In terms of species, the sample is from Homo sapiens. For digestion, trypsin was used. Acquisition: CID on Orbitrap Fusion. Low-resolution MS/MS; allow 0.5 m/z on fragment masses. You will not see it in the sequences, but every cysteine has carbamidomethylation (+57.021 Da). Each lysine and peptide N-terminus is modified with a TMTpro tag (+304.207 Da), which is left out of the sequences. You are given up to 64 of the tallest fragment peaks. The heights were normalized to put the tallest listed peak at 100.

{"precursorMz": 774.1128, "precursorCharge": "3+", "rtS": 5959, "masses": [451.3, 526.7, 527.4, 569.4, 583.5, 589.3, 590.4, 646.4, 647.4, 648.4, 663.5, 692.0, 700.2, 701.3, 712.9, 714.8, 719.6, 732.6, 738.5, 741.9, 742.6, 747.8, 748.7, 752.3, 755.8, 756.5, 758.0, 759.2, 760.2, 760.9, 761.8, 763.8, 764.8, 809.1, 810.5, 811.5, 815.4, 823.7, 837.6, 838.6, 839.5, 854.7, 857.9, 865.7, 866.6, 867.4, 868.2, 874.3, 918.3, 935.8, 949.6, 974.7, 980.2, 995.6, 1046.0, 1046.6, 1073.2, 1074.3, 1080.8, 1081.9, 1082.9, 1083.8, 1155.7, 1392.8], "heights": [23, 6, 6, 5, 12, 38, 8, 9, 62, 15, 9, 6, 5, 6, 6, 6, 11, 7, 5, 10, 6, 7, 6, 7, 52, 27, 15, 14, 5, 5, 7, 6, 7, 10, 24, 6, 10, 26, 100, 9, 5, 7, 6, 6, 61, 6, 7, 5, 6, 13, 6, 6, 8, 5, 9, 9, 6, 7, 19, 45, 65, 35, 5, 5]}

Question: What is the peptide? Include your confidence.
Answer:
1. KSPMLCGQYPVK: 99%

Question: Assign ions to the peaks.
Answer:
b9^2: 837.6
y3: 647.4
b8^2: 755.8
y4: 810.5
y1: 451.3
y3 iso1: 648.4
b11^2: 935.8
b5^2: 583.5
b6^2: 663.5
y4 iso1: 811.5
y6: 995.6
y7: 1155.7

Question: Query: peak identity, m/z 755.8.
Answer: The peak at m/z 755.8 comes from b8^2, that is, the first 8 residues (KSPMLCGQ), charge 2+.